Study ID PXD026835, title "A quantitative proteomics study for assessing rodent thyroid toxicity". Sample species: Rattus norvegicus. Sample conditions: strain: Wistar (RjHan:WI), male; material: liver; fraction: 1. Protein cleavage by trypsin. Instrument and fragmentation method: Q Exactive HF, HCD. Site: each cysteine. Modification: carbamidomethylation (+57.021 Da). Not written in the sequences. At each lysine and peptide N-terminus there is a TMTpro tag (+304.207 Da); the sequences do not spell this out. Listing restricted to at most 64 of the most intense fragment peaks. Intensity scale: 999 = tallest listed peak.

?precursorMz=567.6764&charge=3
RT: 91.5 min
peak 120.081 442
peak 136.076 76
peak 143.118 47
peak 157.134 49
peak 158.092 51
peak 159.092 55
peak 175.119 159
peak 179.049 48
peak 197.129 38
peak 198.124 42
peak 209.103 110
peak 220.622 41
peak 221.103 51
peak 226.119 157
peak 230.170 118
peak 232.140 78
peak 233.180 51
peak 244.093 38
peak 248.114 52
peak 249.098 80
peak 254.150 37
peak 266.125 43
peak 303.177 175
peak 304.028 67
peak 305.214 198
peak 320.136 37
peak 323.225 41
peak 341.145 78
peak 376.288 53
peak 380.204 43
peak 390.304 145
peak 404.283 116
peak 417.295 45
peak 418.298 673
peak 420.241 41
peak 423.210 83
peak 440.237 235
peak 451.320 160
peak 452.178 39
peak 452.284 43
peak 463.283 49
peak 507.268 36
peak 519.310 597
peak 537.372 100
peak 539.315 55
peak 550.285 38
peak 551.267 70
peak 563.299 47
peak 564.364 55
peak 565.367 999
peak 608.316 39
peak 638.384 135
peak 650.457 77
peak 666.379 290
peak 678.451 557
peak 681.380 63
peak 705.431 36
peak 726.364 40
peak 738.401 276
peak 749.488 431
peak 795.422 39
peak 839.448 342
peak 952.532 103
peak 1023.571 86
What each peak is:
175.119	y(1)
232.140	y(2)
303.177	y(3)
440.237	y(4)
220.622	y(4)++
681.380	y(6)
738.401	y(7)
839.448	y(8)
952.532	y(9)
1023.571	y(10)
418.298	b(1)
565.367	b(2)
678.451	b(3)
749.488	b(4)
158.092	y(1)-NH3
423.210	y(4)-NH3
551.267	y(5)-NH3
390.304	a(1)
537.372	a(2)
650.457	a(3)
209.103	int HA
266.125	int QH
120.081	F immonium
305.214	tag ion
Assignment: LFIALTGLQHAGR
Confidence: 99%
Precursor error: +0.9 ppm
Explained intensity: 64%
Bonds covered: 11 of 12
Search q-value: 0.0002
Protein: Complex I assembly factor ACAD9, mitochondrial (Acad9, B1WC61)
Residues the ladder does not order: L8-Q9